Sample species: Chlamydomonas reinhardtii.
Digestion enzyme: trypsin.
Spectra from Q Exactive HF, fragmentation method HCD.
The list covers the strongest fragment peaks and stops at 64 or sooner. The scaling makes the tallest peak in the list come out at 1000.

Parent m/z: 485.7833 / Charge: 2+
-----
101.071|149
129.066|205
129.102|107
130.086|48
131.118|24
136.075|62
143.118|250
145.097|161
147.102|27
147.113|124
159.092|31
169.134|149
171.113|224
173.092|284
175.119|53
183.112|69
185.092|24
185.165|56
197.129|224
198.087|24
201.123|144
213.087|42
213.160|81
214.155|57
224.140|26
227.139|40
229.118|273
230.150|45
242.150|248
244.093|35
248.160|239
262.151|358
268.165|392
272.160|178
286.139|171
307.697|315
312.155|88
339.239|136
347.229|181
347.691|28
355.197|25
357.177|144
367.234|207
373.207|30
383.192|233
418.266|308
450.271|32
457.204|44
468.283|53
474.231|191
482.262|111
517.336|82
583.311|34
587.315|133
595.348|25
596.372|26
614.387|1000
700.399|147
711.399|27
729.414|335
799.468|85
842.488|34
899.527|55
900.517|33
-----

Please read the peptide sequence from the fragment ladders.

The precursor is at m/z 485.7833, its charge is 2+, and its neutral mass is 969.552 Da.

y ions read from the C-terminal end; the starting point is water plus a proton (19.018):
y1 147.113: +128.095 = K
y2 248.160: +101.047 = T
y3 347.229: +99.069 = V
y4 418.266: +71.037 = A
y5 517.336: +99.070 = V
y6 614.387: +97.051 = P
y7 729.414: +115.027 = D
y9 899.527: +170.113 = possibly A + V, or G + L/I
Last y ion to whole peptide (MH+): 71.03 = A

With a proton (1.007) as the starting point, the b ladder from the N-terminus reads:
b 129.066: +128.059 = possibly Q, or A + G
b 242.150: +113.084 = L/I
b 357.177: +115.027 = D

Joining the ladders at b 129.066 and y 899.527: 57.03 = G

Assigned peptide AGLDPVAVTK, theoretical mass 969.549 Da. Note that the steps do not separate L from I.

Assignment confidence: confident
Marked peaks:
y1	147.113
y2	248.160
y3	347.229
y4	418.266
y5	517.336
y6	614.387
y6++	307.697
y7	729.414
y9	899.527
b2	129.066
b3	242.150
b4	357.177
y1-H2O	129.102
y1-NH3	130.086
y2-H2O	230.150
y6-H2O	596.372
y7-H2O	711.399
b3-H2O	224.140
a2	101.071
a3	214.155
int(GL-CO)	143.118
int(PV-CO)	169.134
int(GL)	171.113
int(VT-H2O)	183.112
int(DP-CO)	185.092
int(PV)	197.129
int(VT)	201.123
int(DP)	213.087
int(LD)	229.118
int(PVA)	268.165
int(GLD)	286.139
int(DPV)	312.155
int(PVAV)	367.234
int(GLDP)	383.192
int(PVAVT)	468.283
Further peaks fit a co-eluting peptide: TAVLLPDSR (2+, m/z 486.28): b2 173.092, y1 175.119, y2 262.151, b3 272.160, y4 474.231, y5 587.315, y6 700.399, y7 799.468